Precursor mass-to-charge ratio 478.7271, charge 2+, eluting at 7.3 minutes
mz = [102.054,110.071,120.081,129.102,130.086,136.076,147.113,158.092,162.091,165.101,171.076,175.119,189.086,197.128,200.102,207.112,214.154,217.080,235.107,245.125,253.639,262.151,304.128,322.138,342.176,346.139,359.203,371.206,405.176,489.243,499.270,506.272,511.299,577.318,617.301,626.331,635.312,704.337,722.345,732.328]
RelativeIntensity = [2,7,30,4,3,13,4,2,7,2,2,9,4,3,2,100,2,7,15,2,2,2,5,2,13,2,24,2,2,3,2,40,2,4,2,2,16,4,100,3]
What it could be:
  SFSEFPSR	99%
PTMs: none; Elemental formula: C43H61N11O14; Calculated monoisotopic mass: 955.4399 Da; Precursor mass error: -0.3 ppm; Share of listed intensity explained: 85%; Backbone bonds with an ion: 6 of 7; Residues the ladder does not order: S1-F2
Peak labels: 175.119 y1, 262.151 y2, 359.203 y3, 506.272 y4, 253.639 y4++, 635.312 y5, 722.345 y6, 235.107 b2, 322.138 b3, 158.092 y1-NH3, 245.125 y2-NH3, 342.176 y3-NH3, 489.243 y4-NH3, 617.301 y5-H2O, 704.337 y6-H2O, 304.128 b3-H2O, 207.112 a2, 189.086 int(SE-CO), 217.080 int(SE), 102.054 imm(E), 120.081 imm(F)

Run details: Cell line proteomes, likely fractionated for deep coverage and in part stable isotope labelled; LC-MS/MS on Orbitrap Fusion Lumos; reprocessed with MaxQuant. Digestion enzyme: trypsin. Source instrument: Orbitrap Fusion Lumos.